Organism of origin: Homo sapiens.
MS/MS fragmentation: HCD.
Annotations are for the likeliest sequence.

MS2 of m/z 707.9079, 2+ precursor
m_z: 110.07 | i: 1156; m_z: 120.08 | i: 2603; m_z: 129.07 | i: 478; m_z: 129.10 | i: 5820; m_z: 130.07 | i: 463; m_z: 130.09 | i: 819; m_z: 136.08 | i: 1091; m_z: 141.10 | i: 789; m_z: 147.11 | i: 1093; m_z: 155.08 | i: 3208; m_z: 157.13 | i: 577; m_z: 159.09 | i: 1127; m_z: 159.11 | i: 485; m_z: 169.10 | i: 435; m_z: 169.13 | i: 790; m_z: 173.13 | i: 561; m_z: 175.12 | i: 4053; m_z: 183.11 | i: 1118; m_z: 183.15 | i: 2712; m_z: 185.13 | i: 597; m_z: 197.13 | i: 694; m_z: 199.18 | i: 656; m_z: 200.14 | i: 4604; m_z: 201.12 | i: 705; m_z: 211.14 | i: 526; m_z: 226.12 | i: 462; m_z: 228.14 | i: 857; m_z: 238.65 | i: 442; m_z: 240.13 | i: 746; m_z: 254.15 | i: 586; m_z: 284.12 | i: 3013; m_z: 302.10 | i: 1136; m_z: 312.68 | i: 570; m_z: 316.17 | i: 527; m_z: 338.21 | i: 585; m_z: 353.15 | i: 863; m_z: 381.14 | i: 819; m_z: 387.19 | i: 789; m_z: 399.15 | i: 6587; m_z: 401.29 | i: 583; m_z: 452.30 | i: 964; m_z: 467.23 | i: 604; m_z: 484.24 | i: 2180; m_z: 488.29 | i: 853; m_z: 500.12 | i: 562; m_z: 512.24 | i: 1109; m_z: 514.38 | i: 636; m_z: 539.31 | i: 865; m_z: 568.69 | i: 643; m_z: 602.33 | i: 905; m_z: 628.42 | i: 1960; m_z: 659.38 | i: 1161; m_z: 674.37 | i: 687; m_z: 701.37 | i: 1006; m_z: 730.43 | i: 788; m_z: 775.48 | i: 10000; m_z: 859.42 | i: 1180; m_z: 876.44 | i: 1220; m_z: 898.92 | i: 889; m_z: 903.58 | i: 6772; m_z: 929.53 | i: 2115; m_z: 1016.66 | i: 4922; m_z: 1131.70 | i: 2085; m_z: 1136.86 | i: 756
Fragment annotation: imm F (120.08), b2 (155.08), y1 (175.12), internal NL-CO (200.14), internal NL (228.14), b3 (284.12), internal GED (302.10), b4-H2O (381.14), b4 (399.15), y3 (401.29), y7++ (452.30), a5 (484.24), internal FNLI (488.29), b5 (512.24), y5 (628.42), y11++ (659.38), y6 (775.48), y7 (903.58), y8 (1016.66), y9 (1131.70)
Ranked matches:
1) PGEDLKFNLILR 0.99
Bonds covered: 9 of 11; Source protein: Elongation factor Tu, mitochondrial (TUFM, P49411)